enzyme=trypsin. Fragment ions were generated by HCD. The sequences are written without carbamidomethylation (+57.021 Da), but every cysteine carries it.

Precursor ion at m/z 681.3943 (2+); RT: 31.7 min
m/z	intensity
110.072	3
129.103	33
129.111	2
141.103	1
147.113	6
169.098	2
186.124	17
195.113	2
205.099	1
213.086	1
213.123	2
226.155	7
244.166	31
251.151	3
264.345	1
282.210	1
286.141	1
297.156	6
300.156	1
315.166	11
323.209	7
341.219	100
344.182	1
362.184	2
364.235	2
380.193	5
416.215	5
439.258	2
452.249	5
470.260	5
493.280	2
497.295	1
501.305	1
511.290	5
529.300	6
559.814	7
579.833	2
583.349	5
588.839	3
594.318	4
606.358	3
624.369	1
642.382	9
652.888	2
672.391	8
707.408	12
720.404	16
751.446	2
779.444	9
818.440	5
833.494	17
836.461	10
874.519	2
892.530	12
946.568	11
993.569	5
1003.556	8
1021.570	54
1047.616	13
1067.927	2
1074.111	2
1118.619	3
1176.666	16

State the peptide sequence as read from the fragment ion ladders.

Precursor (2+) at m/z 681.3943: neutral mass 1360.774 Da.

Here is the y series, read from the C-terminus and starting from water plus a proton (19.018):
y1 147.113: +128.095 = K
y2 244.166: +97.053 = P
y3 341.219: +97.053 = P
y4 470.260: +129.041 = E
y5 583.349: +113.089 = L/I
y6 720.404: +137.055 = H
y7 833.494: +113.090 = L/I
y8 946.568: +113.074 = L/I
y9 1047.616: +101.048 = T
y10 1176.666: +129.050 = E
Difference between MH+ and the last y ion: 185.12 = a gap that could be G + K

The b ladder begins at 1.007 (a proton) and is read from the N-terminus:
b2 186.124: +185.117 = a gap that could be G + K
b3 315.166: +129.042 = E
b4 416.215: +101.049 = T
b5 529.300: +113.085 = L/I
b6 642.382: +113.082 = L/I
b7 779.444: +137.062 = H
b8 892.530: +113.086 = L/I
b9 1021.570: +129.040 = E
b10 1118.619: +97.049 = P
Last b ion to MH+ minus water: 225.15 = a gap that could be K + P

That gives (185.117 Da)ETLLHLEPPK; these steps do not settle the rest. I and L are not distinguished.

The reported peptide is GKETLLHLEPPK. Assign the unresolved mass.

GK accounts for the 185.117 gap (calc. 185.116).
Peptide mass: 1360.771 Da (calculated).

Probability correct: 0.99
Peak labels: {"110.072": "Imm-H", "129.103": "y1-H2O", "147.113": "y1", "169.098": "b2-NH3", "186.124": "b2", "195.113": "internal PP", "226.155": "y2-H2O", "244.166": "y2", "251.151": "internal LH", "297.156": "b3-H2O", "315.166": "b3", "323.209": "y3-H2O", "341.219": "y3", "344.182": "internal ETL", "362.184": "internal HLE-H2O", "364.235": "internal LLH", "380.193": "internal HLE", "416.215": "b4", "452.249": "y4-H2O", "470.260": "y4", "493.280": "internal LHLE", "501.305": "a5", "511.290": "b9++", "529.300": "b5", "559.814": "b10++", "579.833": "y10-H2O++", "583.349": "y5", "588.839": "y10++", "624.369": "b6-H2O", "642.382": "b6", "652.888": "y11++", "672.391": "p-H2O++", "720.404": "y6", "751.446": "a7", "779.444": "b7", "833.494": "y7", "874.519": "b8-H2O", "892.530": "b8", "946.568": "y8", "993.569": "a9", "1003.556": "b9-H2O", "1021.570": "b9", "1047.616": "y9", "1118.619": "b10", "1176.666": "y10"}